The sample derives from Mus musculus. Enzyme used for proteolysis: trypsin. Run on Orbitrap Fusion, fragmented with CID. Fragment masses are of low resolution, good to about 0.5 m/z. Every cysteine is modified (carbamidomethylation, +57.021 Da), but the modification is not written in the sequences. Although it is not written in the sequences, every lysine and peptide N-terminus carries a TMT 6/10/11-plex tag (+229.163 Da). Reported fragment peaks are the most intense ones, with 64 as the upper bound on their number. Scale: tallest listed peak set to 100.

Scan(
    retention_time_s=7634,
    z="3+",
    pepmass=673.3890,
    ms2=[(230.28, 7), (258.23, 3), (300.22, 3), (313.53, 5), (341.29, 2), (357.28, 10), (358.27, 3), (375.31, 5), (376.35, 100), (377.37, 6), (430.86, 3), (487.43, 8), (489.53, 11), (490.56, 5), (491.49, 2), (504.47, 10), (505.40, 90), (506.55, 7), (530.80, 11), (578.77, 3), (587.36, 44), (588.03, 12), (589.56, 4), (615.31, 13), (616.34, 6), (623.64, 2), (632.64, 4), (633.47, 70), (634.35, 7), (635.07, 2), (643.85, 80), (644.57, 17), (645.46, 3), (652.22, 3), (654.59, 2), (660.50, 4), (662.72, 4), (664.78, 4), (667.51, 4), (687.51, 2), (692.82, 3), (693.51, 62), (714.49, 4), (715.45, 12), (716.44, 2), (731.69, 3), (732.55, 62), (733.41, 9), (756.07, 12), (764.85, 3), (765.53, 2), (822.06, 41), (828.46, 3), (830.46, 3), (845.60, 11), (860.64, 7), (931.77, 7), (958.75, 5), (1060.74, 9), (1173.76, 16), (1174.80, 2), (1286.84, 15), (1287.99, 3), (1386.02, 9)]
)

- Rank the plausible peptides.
  #1 TSGGQSLAELIVQEK [very strong, 99%]

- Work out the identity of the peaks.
  y1 = 376.35 | y1 isotope = 377.37 | b7²⁺ = 430.86 | y2-H2O = 487.43 | a4 = 504.47 | y2 = 505.40 | y2 isotope = 506.55 | b9²⁺ = 530.80 | b10²⁺ = 587.36 | y3 = 633.47 | y3 isotope = 634.35 | b11-H2O²⁺ = 635.07 | b11²⁺ = 643.85 | b5 = 660.50 | b12²⁺ = 693.51 | y4-H2O = 714.49 | y4-NH3 = 715.45 | y4-NH3 isotope = 716.44 | y4 = 732.55 | y4 isotope = 733.41 | b14²⁺ = 822.06 | y5 = 845.60 | b7 = 860.64 | y6 = 958.75 | b9 = 1060.74 | b10 = 1173.76 | b10 isotope = 1174.80 | b11 = 1286.84 | b11 isotope = 1287.99 | b12 = 1386.02

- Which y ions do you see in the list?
  y1, y2, y3, y4, y5 and y6.